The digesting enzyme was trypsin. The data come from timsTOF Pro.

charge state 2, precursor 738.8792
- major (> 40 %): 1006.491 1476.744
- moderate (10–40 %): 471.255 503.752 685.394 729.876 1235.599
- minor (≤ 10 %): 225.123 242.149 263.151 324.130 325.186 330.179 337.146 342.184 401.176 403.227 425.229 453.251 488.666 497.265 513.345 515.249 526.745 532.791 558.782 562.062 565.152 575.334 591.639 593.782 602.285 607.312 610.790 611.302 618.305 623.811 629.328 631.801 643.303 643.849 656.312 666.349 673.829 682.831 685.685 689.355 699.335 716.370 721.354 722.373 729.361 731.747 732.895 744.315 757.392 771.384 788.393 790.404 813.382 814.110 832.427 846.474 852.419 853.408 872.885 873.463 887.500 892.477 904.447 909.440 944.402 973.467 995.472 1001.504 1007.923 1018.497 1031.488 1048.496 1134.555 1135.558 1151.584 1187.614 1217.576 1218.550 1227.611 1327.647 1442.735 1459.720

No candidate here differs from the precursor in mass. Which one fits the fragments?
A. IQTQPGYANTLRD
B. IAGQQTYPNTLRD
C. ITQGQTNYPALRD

A, peptide IQTQPGYANTLRD.

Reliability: high
Peak assignments: y3 = 403.23, y6 = 689.36, y7 = 852.42, y8 = 909.44, y9 = 1006.49, y9²⁺ = 503.75, y10 = 1134.56, y11 = 1235.60, y11²⁺ = 618.31, b2 = 242.15, b4 = 471.26, b7 = 788.39, b9 = 973.47, b11 = 1187.61, y11-H2O = 1217.58, b2-NH3 = 225.12, b3-H2O = 325.19, b6-H2O = 607.31, parent-H2O²⁺ = 729.88, parent = 1476.74